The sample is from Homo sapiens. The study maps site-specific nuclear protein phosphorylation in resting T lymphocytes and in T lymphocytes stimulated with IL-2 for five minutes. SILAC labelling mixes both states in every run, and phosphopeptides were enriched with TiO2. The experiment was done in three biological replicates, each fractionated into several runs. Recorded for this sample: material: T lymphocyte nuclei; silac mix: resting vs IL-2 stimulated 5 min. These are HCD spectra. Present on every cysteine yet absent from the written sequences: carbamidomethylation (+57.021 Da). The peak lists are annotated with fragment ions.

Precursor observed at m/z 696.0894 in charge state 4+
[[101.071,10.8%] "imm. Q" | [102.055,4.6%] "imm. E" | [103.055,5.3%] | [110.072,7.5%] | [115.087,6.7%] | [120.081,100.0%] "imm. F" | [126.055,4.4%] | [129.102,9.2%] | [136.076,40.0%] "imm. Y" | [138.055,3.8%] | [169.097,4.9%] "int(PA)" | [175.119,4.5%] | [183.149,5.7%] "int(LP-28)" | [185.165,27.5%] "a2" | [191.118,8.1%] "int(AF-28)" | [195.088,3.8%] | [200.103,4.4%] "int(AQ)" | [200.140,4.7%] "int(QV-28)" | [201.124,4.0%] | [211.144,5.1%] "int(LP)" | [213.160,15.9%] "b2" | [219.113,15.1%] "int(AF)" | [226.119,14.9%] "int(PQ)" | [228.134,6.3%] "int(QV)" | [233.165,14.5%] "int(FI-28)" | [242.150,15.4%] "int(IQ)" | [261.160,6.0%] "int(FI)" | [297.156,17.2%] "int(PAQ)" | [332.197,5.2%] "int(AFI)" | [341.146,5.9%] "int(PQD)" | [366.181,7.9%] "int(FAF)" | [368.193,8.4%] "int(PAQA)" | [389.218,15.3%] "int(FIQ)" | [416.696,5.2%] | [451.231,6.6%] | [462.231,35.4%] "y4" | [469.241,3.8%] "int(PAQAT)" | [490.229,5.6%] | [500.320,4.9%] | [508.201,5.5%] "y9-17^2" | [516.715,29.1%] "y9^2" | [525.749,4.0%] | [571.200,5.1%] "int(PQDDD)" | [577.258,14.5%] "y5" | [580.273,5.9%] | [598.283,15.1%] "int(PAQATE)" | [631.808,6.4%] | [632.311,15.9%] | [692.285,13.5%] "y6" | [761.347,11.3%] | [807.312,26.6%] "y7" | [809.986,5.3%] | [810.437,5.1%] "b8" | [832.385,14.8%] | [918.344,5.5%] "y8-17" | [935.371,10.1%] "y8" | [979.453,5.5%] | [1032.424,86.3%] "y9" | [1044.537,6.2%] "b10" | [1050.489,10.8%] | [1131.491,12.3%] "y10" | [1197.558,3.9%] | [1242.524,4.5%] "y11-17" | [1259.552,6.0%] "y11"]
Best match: VLPAQATEYAFAFIQVPQDDDARTD
Est. probability: 90%
Modifications: none
Molecular formula: C124H185N31O42
Theoretical neutral mass: 2780.3293 Da
Precursor error: -0.3 ppm
Cleavages seen: 11 of 24
Observed mass: 2780.328 Da